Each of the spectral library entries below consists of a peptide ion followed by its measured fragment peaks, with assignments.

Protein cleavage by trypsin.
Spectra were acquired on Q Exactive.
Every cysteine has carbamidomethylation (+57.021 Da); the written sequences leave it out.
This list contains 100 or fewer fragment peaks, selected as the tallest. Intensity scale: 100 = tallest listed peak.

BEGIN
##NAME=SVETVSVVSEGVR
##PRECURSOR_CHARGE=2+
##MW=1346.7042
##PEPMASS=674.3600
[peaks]
98.093 [2] 100.058 [3]
100.743 [3] 101.072 [3]
102.056 [13] [imm E] 109.785 [2]
110.072 [14] 113.729 [2]
113.731 [4] 114.092 [3]
116.071 [3] 120.081 [5]
127.087 [2] 128.103 [2]
129.102 [8] 129.400 [4]
132.325 [2] 132.439 [3]
133.043 [5] 133.061 [2]
136.076 [14] 143.118 [3]
147.113 [3] 148.546 [3]
150.951 [2] 155.082 [3]
159.113 [100] [a2] 159.505 [3]
167.081 [3] 169.097 [3] [b2-H2O]
172.278 [3] 173.128 [16] [internal-TV-CO]
175.119 [29] [y1] 182.398 [2]
185.092 [4] 185.129 [3]
187.108 [57] [b2] 195.077 [4]
199.180 [4] 200.139 [2]
201.123 [24] [internal-TV] 210.026 [5]
213.087 [25] [internal-ET-H2O] 215.139 [3]
229.118 [5] [internal-VE] 231.098 [3] [internal-ET]
237.982 [2] 241.154 [3]
243.134 [3] 258.090 [3]
260.107 [2] 261.027 [2]
270.145 [3] 286.177 [2] [internal-VSV]
288.203 [4] 308.497 [3]
312.155 [11] 316.150 [9] [b3]
323.981 [2] 331.208 [16] [y3]
354.129 [2] 354.166 [2]
355.198 [3] 356.598 [2]
369.214 [3] 381.177 [9]
399.187 [32] [b4-H2O] 417.198 [10] [b4]
426.695 [2] 439.142 [2]
441.637 [2] 443.224 [2] [y4-NH3]
452.251 [2] 480.247 [4]
498.256 [5] [b5-H2O] 547.284 [26] [y5]
550.226 [3] 646.352 [37] [y6]
651.274 [8] 679.268 [46]
692.068 [2] 744.415 [8]
745.420 [16] [y7] 746.383 [11]
764.357 [5] 792.351 [14]
832.452 [86] [y8] 873.458 [3]
931.521 [29] [y9] 1004.467 [3]
1032.568 [20] [y10] 1048.432 [3]
1053.393 [2] 1075.539 [3]
1114.184 [2] 1131.551 [5]
1143.600 [3] [y11-H2O] 1147.498 [5]
1161.609 [14] [y11] 1228.605 [9]
END
How sure: near certain

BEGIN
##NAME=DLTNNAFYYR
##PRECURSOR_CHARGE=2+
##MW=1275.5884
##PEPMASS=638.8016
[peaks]
88.040 [10] [a1] 89.870 [2]
92.444 [1] 99.517 [2]
100.754 [3] 100.756 [2]
100.758 [2] 102.055 [2]
102.734 [2] 106.526 [1]
107.889 [1] 110.072 [2]
112.087 [2] [imm R-NH3] 112.211 [2]
113.742 [3] 113.744 [1]
120.081 [9] [imm F] 121.647 [1]
129.066 [2] 129.102 [4]
129.786 [2] 130.086 [2]
131.439 [2] 133.043 [3]
136.076 [10] [imm Y] 141.102 [2]
145.097 [9] 147.113 [2]
156.102 [2] 157.134 [3]
158.092 [2] [y1-NH3] 167.998 [2]
171.076 [2] 172.294 [2]
173.092 [12] 175.119 [28] [y1]
180.469 [2] 183.113 [4]
185.092 [2] 185.129 [3]
185.328 [2] 196.282 [2]
198.088 [2] [internal-TN-H2O] 201.123 [100] [a2]
203.066 [2] 203.847 [17]
203.854 [14] 203.859 [3]
203.873 [2] 203.878 [3]
203.882 [6] 203.886 [7]
203.891 [3] 215.139 [2] [internal-LT]
216.098 [10] [internal-TN] 229.118 [30] [b2]
284.159 [2] 286.176 [3]
300.131 [2] [internal-NNA] 303.498 [2]
312.155 [9] [b3-H2O] 312.190 [2]
313.115 [2] 314.134 [2]
321.155 [3] [y2-NH3] 330.165 [2] [b3]
338.182 [13] [y2] 384.152 [2]
439.638 [2] 453.351 [2]
480.813 [2] 484.220 [3] [y3-NH3]
500.539 [2] 501.245 [21] [y3]
618.335 [11] 631.288 [2] [y4-NH3]
636.657 [2] 648.314 [28] [y4]
719.352 [24] [y5] 746.404 [2]
793.725 [2] 802.455 [3]
833.393 [24] [y6] 848.453 [2]
871.840 [2] 919.490 [6]
931.402 [2] 947.436 [26] [y7]
990.531 [12] 1031.458 [4] [y8-NH3]
1048.484 [23] [y8] 1103.605 [2]
1233.090 [2]
END
How sure: near certain

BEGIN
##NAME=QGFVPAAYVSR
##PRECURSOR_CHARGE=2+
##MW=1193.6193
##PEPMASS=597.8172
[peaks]
83.061 [2] 83.158 [2]
83.666 [2] 84.045 [15] [imm Q-NH3]
84.082 [13] 86.097 [40]
89.869 [3] 100.752 [3]
100.754 [2] 101.072 [8] [a1]
102.056 [5] 104.053 [3]
110.072 [3] 113.741 [3]
115.051 [2] 120.081 [45] [imm F]
127.087 [3] 129.102 [14]
129.412 [2] 130.086 [2]
136.076 [13] [imm Y] 138.033 [2]
138.459 [2] 140.082 [3]
141.066 [2] 141.103 [8] [internal-PA-CO]
142.680 [2] 147.113 [4]
148.558 [2] 155.082 [5]
157.061 [4] 158.093 [9] [a2]
161.528 [2] 168.077 [17] [b2-H2O]
169.061 [2] [b2-NH3] 169.098 [8] [internal-PA]
173.129 [12] 174.088 [3]
175.119 [21] [y1] 185.056 [3]
185.165 [2] 186.088 [17] [b2]
187.144 [2] 196.145 [5]
197.129 [3] [internal-VP] 199.241 [2]
201.124 [4] 202.082 [11]
204.181 [2] 204.186 [27]
204.192 [8] 204.196 [11]
204.200 [3] 210.025 [2]
214.119 [2] 215.140 [4]
215.950 [2] 219.149 [5]
236.177 [2] 240.135 [3] [internal-PAA]
258.145 [3] 270.109 [5]
288.134 [5] 291.183 [2]
304.343 [8] 305.161 [3] [a3]
315.145 [13] [b3-H2O] 316.129 [15] [b3-NH3]
333.155 [35] [b3] 336.130 [2]
345.057 [2] 348.467 [2]
361.219 [8] [y3] 375.203 [2]
386.219 [10] 387.203 [4]
405.081 [2] 412.240 [2]
414.213 [9] [b4-H2O] 496.765 [3] [y9-NH3++]
541.347 [3] 551.832 [2]
575.352 [3] 595.320 [10] [y5]
604.265 [2] 636.351 [2]
666.358 [3] [y6] 722.420 [3]
723.424 [5] 763.410 [100] [y7]
765.470 [2] 837.449 [3]
838.451 [11] 862.478 [11] [y8]
894.463 [3] 895.471 [13]
992.524 [14] [y9-NH3] 1000.558 [3]
1009.546 [9] [y9] 1073.018 [2]
END
How sure: near certain

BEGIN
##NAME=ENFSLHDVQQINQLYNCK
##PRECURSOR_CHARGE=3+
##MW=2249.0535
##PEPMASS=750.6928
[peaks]
157.134 [37] 159.092 [14]
166.086 [11] 169.134 [8]
169.541 [8] 174.630 [8]
175.119 [12] 176.484 [7]
185.129 [38] 187.108 [8]
194.389 [8] 197.129 [8]
200.140 [10] 201.087 [16]
201.124 [9] 203.877 [8]
203.883 [100] 203.890 [40]
203.894 [40] 203.898 [24]
203.902 [23] 223.382 [8]
226.082 [32] [b2-H2O] 226.119 [9]
229.118 [15] 240.098 [9]
243.109 [11] 244.093 [15] [b2]
246.155 [9] 251.102 [9]
253.093 [7] 256.274 [7]
257.930 [7] 258.109 [8]
258.982 [7] 262.209 [7]
270.108 [7] 275.082 [10]
278.113 [9] 280.915 [8]
284.103 [12] 301.129 [38]
307.143 [30] [y2] 316.115 [7]
338.182 [10] [internal-SLH] 356.194 [10] [internal-VQQ]
359.154 [14] 378.659 [8]
421.186 [45] [y3] 472.238 [31]
480.220 [8] [internal-HDVQ] 527.624 [7]
545.717 [7] 561.834 [7]
584.251 [59] [y4] 584.320 [8]
585.323 [28] 587.653 [7]
605.282 [11] 619.719 [7]
634.286 [7] 677.543 [8]
684.478 [8] 697.333 [29] [y5]
752.350 [30] 784.167 [9]
825.353 [11] [b7-H2O] 826.395 [11]
843.363 [14] [b7] 870.556 [9]
924.418 [29] [b8-H2O] 925.009 [7]
936.475 [9] 939.435 [36] [y7]
939.523 [8] 942.431 [10] [b8]
999.602 [9] 1134.211 [8]
1198.548 [15] [b10] 1200.553 [9]
1282.275 [7]
END
How sure: near certain

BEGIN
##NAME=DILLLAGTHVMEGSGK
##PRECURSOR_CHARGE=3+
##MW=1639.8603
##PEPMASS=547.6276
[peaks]
113.731 [1] 113.734 [1]
120.081 [17] 129.103 [12] [y1-H2O]
130.065 [2] 130.086 [6] [y1-NH3]
136.076 [24] 141.102 [7]
147.113 [11] [y1] 156.102 [6]
157.134 [7] [internal-LA-CO] 159.077 [2] [internal-GT]
159.092 [2] 166.086 [7] [y4-NH3++]
169.097 [3] 171.149 [2]
173.129 [4] 175.119 [3]
183.113 [5] 183.149 [1]
184.097 [1] 185.129 [10] [internal-LA]
186.124 [2] [y2-H2O] 187.108 [4] [y2-NH3]
191.118 [4] 199.107 [1]
199.144 [4] 199.181 [27] [internal-IL-CO]
201.123 [100] [a2] 204.134 [7] [y2]
212.103 [1] 215.103 [1]
227.176 [20] [internal-IL] 229.118 [38] [b2]
233.165 [1] 237.135 [2] [internal-HV]
242.150 [2] [internal-LAG] 265.155 [1]
267.109 [2] 284.197 [6]
292.191 [1] 296.135 [1] [internal-GTH]
296.198 [1] 310.176 [2]
340.259 [1] [internal-ILL] 342.202 [10] [b3]
348.188 [8] [y4] 349.162 [1]
367.173 [1] [internal-AGTH] 395.203 [2] [internal-GTHV]
422.702 [1] [y8++] 438.246 [2]
459.220 [1] [y5-H2O] 466.241 [2]
477.230 [1] [y5] 537.256 [4] [y11++]
593.797 [1] [y12++] 608.271 [9] [y6]
652.307 [7] 678.306 [1]
707.340 [8] [y7] 710.365 [1] [b14-H2O++]
726.326 [1] 797.356 [1]
815.367 [6] 844.398 [7] [y8]
1002.468 [8] [y10] 1020.586 [2]
1073.506 [7] [y11] 1152.813 [1]
1186.588 [2] [y12] 1187.588 [2] [y12 isotope]
1641.795 [1]
END
How sure: near certain